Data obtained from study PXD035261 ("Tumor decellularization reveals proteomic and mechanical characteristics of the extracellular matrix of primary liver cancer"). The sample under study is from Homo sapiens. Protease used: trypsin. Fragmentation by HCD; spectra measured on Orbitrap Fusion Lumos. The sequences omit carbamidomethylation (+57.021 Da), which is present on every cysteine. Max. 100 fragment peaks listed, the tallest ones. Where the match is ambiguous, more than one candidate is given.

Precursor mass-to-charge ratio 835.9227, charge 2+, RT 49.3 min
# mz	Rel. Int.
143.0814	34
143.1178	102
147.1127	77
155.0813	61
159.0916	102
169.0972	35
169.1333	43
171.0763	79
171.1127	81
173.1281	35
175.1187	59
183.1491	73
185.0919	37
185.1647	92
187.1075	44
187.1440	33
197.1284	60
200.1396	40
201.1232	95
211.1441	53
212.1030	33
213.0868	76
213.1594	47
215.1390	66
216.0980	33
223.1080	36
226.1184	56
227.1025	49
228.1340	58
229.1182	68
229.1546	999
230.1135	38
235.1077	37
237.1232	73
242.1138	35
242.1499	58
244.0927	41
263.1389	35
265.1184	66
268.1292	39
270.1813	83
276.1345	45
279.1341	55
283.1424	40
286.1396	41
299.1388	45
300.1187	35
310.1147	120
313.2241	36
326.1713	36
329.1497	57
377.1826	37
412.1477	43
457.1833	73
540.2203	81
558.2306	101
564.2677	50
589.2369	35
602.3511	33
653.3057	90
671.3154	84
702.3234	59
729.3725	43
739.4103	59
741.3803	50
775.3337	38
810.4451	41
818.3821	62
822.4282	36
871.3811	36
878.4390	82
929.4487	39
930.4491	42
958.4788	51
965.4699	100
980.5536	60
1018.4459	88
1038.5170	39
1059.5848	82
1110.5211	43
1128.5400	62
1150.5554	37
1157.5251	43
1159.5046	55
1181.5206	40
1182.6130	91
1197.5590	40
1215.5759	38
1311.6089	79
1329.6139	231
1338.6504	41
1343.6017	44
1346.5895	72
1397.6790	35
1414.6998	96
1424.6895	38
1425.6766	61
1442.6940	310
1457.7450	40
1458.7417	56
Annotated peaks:
| m/z | ion |
|---|---|
| 143.1178 | a2 |
| 171.1127 | b2 |
| 211.1441 | y2-H2O |
| 229.1546 | y2 |
| 268.1292 | b3-H2O |
| 286.1396 | b3 |
| 741.3803 | b7 |
| 878.4390 | b8 |
| 965.4699 | b9 |
| 1110.5211 | b10-H2O |
| 1128.5400 | b10 |
| 1197.5590 | b11-H2O |
| 1215.5759 | b11 |
| 1311.6089 | b12-H2O |
| 1329.6139 | b12 |
| 1414.6998 | a13 |
| 1424.6895 | b13-H2O |
| 1425.6766 | b13-NH3 |
| 1442.6940 | b13 |
Shortlist:
* AVDDLNLHSYSNLPI	0.99
Modifications: none | Calculated monoisotopic mass: 1669.8312 Da | Cleavages seen: 9 of 14